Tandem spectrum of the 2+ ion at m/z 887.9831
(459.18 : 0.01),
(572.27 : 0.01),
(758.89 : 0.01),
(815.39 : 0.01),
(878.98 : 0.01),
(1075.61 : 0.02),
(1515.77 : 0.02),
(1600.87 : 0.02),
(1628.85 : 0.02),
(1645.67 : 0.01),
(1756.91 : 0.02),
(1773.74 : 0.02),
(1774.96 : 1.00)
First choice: TNNEIKDSGDKSLLIK (90%)
Calculated monoisotopic mass: 1773.9472 Da; Bonds covered: 6 of 15; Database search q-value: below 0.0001; Observed mass: 1773.952 Da; Order taken from the database: T1-E4, S8-L14
Fragment annotation:
y10: 1075.61
b4: 459.18
b5: 572.27
b7: 815.39
b14: 1515.77
b15: 1628.85
a15: 1600.87
p-H2O²⁺: 878.98
p: 1774.96

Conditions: The sample originates from Chryseobacterium nematophagum. Conditions of this sample: material: culture supernatant (secreted proteins); time: overnight culture; extract: TCA precipitation. enzyme=trypsin. MS used: timsTOF HT.